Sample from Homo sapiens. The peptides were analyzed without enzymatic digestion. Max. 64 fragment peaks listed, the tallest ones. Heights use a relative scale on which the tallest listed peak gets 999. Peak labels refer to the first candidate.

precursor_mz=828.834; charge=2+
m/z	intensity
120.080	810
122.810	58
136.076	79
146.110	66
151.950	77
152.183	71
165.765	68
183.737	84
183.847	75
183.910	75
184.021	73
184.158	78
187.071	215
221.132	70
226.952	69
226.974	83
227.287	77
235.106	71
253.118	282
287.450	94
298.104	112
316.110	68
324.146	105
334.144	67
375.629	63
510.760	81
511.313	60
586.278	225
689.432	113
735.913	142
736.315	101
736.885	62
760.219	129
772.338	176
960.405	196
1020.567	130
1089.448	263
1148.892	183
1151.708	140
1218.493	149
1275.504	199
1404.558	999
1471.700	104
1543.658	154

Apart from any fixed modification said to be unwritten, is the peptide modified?
No modifications to list.

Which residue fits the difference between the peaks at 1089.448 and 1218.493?
Observed 129.045, residue mass 129.043, matched to glutamate (E).

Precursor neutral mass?
First m/z − 1.00728, then × 2: 1655.653 Da.

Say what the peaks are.
y2 +FS at 253.118 | b2 +HW at 324.146 | b4 +YV at 586.278 | b6 +GE at 772.338 | b8 +GM at 960.405 | b9 +E at 1089.448 | b10 +E at 1218.493 | b11 +G at 1275.504 | b12 +E at 1404.558 | y2-18 at 235.106 | int. GE at 187.071 | imm(F) at 120.080 | imm(Y) at 136.076

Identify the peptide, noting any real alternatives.
HWYVGEGMEEGEFS, probability 0.99

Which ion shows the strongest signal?
The m/z 1404.558 peak is b12, meaning the first 12 residues (HWYVGEGMEEGE), charge 1+.

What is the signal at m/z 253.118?
The peak at m/z 253.118 is assigned to y2, which represents the last 2 residues (FS), charge 1+.

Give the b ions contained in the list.
b2, b4, b6, b8, b9, b10, b11 and b12.

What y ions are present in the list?
y2.